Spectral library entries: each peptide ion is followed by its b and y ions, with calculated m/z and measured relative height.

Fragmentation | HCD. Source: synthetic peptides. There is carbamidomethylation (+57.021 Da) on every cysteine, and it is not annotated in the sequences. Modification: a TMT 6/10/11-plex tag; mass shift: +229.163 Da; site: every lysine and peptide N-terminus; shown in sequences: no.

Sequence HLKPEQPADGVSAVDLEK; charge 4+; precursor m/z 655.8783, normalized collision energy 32
[1191.725, 3] b6
[1063.666, 1] b5
[1002.052, 30] b15²⁺
[990.567, 7] y7
[944.538, 5] b14²⁺
[903.535, 4] y6
[895.004, 35] b13²⁺
[859.486, 27] b12²⁺
[837.571, 8] b3
[832.498, 17] y5
[815.969, 46] b11²⁺
[766.435, 81] b10²⁺
[737.925, 48] b9²⁺
[733.429, 87] y4
[680.411, 20] b8²⁺
[668.370, 6] b15³⁺
[644.893, 2] b7²⁺
[618.402, 45] y3
[597.005, 3] b13³⁺
[596.366, 66] b6²⁺
[573.326, 16] b12³⁺
[544.315, 8] b11³⁺
[532.337, 11] b5²⁺
[511.293, 32] b10³⁺
[505.318, 100] y2
[492.285, 18] b9³⁺
[480.313, 4] b2
[453.943, 7] b8³⁺
[430.264, 4] b7³⁺
[419.289, 25] b3²⁺
[416.753, 2] y5²⁺
[397.913, 11] b6³⁺
[376.276, 64] y1
[367.229, 5] b1
[309.705, 6] y3²⁺

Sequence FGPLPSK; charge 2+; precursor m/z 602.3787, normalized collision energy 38
[827.519, 25] y6
[770.497, 13] y5
[673.445, 5] y4
[644.397, 29] b4
[560.361, 100] y3
[531.313, 5] b3
[463.308, 6] y2
[434.260, 30] b2
[377.239, 37] b1
[376.276, 20] y1

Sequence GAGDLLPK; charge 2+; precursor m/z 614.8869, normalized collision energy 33
[942.582, 1] y7
[871.545, 4] y6
[814.524, 1] y5
[756.445, 32] b6
[699.497, 21] y4
[643.361, 22] b5
[586.413, 10] y3
[530.277, 63] b4
[473.328, 100] y2
[415.250, 4] b3
[376.276, 8] y1
[358.229, 9] b2
[287.192, 8] b1

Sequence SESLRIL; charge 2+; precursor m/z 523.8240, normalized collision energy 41
[730.446, 10] y6
[646.361, 44] b4
[601.403, 27] y5
[533.277, 100] b3
[514.371, 7] y4
[458.277, 6] b6²⁺
[446.245, 36] b2
[401.735, 78] b5²⁺
[401.287, 8] y3
[317.202, 16] b1
[301.205, 2] y5²⁺
[245.186, 9] y2
[132.102, 13] y1

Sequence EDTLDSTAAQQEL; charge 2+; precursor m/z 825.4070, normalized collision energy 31
[1261.611, 45] b10
[1133.552, 94] b9
[1062.515, 100] b8
[991.478, 51] b7
[890.430, 25] b6
[803.398, 76] b5
[760.384, 8] y7
[688.371, 38] b4
[575.287, 12] b3
[474.240, 14] b2
[389.203, 17] y3
[132.102, 25] y1

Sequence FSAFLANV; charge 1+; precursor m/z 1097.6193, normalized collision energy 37
[980.540, 8] b7
[866.497, 17] b6
[795.460, 42] b5
[682.376, 100] b4
[535.308, 82] b3
[464.271, 46] b2
[377.239, 30] b1

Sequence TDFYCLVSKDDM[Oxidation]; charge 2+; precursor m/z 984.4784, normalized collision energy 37
[1215.592, 5] b8
[1212.580, 1] y8
[1128.560, 21] b7
[1029.491, 23] b6
[939.465, 4] y6
[916.407, 27] b5
[901.955, 40] b11²⁺
[844.442, 30] b10²⁺
[840.397, 5] y5
[786.928, 10] b9²⁺
[756.377, 23] b4
[753.365, 1] y4
[593.313, 29] b3
[446.245, 100] b2
[331.218, 21] b1

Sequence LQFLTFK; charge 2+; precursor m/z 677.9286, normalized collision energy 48
[1012.603, 2] y6
[884.544, 5] y5
[832.513, 5] b5
[737.476, 9] y4
[731.465, 16] b4
[624.392, 21] y3
[618.381, 38] b3
[523.344, 26] y2
[471.313, 97] b2
[376.276, 48] y1
[343.254, 100] b1